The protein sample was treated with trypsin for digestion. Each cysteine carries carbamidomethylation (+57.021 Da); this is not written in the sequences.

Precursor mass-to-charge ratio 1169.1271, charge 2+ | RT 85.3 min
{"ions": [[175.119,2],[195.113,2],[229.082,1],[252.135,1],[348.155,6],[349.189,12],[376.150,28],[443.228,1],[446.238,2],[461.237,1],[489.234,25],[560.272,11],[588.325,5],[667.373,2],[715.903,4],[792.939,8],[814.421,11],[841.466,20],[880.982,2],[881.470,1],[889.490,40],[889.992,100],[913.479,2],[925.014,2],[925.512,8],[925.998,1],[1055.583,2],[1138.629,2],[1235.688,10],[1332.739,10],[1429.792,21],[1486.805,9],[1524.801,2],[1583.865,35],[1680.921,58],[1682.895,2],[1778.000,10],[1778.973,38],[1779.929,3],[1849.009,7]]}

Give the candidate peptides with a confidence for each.
[+42.0106]-ADFIAPPPGPPPPKVPEGWVAR, probability 99%

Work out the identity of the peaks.
175.12 -> y1 | 195.11 -> internal PP | 229.08 -> b2 | 252.14 -> internal PPG | 348.16 -> a3 | 349.19 -> internal PPPG | 376.15 -> b3 | 446.24 -> internal PPPGP | 461.24 -> a4 | 489.23 -> b4 | 560.27 -> b5 | 588.33 -> y5 | 814.42 -> y7 | 880.98 -> y17-NH3++ | 889.49 -> y17++ | 925.01 -> y18++ | 1138.63 -> y10 | 1235.69 -> y11 | 1332.74 -> y12 | 1429.79 -> y13 | 1486.81 -> y14 | 1583.87 -> y15 | 1680.92 -> y16 | 1849.01 -> y18

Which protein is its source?
WW domain-containing protein (SMACR_02378, A0A8S8ZMV2), residues 2 to 23.

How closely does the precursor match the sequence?
The computed m/z is 1169.1231; the error is therefore +3.4 ppm.

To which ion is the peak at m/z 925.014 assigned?
m/z 925.014: y18++, the last 18 residues (APPPGPPPPKVPEGWVAR), charge 2+.